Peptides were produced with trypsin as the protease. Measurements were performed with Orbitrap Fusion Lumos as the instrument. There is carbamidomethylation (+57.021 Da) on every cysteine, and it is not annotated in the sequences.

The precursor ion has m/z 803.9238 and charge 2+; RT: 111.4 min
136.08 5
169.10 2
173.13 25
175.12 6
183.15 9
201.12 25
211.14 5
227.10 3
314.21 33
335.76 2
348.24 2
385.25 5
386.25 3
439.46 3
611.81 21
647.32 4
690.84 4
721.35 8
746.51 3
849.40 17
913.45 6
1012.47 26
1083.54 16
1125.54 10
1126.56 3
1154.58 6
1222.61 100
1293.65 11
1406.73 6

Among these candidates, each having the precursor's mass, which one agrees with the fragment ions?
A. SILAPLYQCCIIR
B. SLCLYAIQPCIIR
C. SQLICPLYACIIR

A, which is SILAPLYQCCIIR. Matched b and y ions: 13 for A, 3 for B and 1 for C.

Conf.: 99%
Fragment ions:
y9 1222.61
b3 314.21
y7 1012.47
a2 173.13
b2 201.12
y9^2+ 611.81
y6 849.40
y10 1293.65
y8 1125.54
PL-28 internal 183.15
y5 721.35
y11 1406.73
y1 175.12
b4 385.25
PL internal 211.14
imm(Y) 136.08
y10^2+ 647.32